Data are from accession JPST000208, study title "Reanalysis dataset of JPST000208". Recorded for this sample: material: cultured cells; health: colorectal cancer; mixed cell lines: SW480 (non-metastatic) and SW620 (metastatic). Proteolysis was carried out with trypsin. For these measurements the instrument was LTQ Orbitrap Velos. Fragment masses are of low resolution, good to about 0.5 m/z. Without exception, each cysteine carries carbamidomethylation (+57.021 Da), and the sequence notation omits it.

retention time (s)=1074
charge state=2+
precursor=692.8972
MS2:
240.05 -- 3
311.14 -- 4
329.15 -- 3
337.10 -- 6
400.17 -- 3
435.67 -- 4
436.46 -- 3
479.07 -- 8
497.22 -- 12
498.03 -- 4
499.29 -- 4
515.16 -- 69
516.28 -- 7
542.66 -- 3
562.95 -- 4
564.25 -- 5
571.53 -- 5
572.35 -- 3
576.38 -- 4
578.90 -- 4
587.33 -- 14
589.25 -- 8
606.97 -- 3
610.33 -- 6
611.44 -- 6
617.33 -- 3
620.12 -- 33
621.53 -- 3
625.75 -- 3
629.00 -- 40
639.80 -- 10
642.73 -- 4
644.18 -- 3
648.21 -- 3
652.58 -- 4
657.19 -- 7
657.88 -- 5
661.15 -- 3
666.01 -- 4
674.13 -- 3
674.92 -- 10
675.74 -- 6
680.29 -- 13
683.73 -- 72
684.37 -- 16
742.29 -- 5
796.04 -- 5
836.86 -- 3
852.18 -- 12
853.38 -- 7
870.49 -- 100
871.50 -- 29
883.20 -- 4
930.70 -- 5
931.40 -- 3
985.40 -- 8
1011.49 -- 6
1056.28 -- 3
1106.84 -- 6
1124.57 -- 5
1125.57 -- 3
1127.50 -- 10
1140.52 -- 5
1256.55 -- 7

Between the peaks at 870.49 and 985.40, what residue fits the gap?
The spacing of 114.91 matches aspartate (D), whose residue mass is 115.03.

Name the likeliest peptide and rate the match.
KEAADPLASKLNK
Estimated confidence: near certain

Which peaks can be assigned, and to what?
870.49 -> y8; 683.73 -> precursor-H2O++; 515.16 -> b5; 629.00 -> y12++; 620.12 -> b12++ or y12-H2O++; 871.50 -> y8 isotope; 497.22 -> b5-H2O; 1127.50 -> y11; 589.25 -> y5; 985.40 -> y9; 1256.55 -> y12; 516.28 -> b5 isotope; 1011.49 -> b10; 1124.57 -> b11; 564.25 -> y11++; 435.67 -> y8++; 311.14 -> b3-H2O; 329.15 -> b3; 400.17 -> b4; 1125.57 -> b11 isotope; 240.05 -> b2-H2O

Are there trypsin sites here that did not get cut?
Yes, 2; the enzyme did not cut after K1 and K10.

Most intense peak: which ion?
The ion y8 gives the peak at m/z 870.49; it corresponds to the last 8 residues (PLASKLNK), charge 1+.

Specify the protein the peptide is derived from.
Coatomer subunit beta (COPB1, P53618), residues 703 to 715.

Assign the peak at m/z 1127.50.
You are looking at y11 at m/z 1127.50, which corresponds to the last 11 residues (AADPLASKLNK), charge 1+.